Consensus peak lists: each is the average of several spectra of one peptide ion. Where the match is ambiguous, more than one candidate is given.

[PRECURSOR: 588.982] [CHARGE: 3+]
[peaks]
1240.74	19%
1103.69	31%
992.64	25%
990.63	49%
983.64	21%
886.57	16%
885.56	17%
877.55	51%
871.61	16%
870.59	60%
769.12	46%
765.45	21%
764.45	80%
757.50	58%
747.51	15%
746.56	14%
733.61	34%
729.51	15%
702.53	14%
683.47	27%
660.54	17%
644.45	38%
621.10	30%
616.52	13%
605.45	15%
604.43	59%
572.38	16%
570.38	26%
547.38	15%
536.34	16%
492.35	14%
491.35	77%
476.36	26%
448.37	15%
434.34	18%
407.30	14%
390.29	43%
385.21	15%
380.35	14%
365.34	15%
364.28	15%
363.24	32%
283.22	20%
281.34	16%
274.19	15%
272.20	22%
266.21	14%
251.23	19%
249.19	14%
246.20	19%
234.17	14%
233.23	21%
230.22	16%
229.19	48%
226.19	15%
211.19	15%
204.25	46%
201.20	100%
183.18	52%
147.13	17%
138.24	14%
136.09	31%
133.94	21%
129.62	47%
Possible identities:
* EVAPQHILLC(+57.02)LTGEGK | 0.99
Modified residues: carbamidomethylation on C10
Molecular formula: C77H129N21O24S
Calculated monoisotopic mass: 1763.9240 Da
Residues whose order the peaks leave open: E1-V2, P4-Q5, G13-E14
Peaks accounted for: y1 147.13, a2 201.20, y2 204.25, b2-H2O 211.19, b2 229.19, y5++ 246.20, a3 272.20, y4 390.29, y5 491.35, y5 iso1 492.35, b10-H2O++ 572.38, y6 604.43, y6 iso1 605.45, y11++ 621.10, b6-H2O 644.45, y13++ 733.61, a7 or y7-NH3 747.51, b7-H2O 757.50, y7 764.45, y7 iso1 765.45, y14++ 769.12, b8-H2O 870.59, b8-H2O iso1 871.61, y8 877.55, b9-H2O 983.64, y9 990.63, y10 1103.69, y11 1240.74

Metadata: The specimen is from Zea mays. These are HCD spectra. The fragment scans are low resolution (about ±0.5 m/z).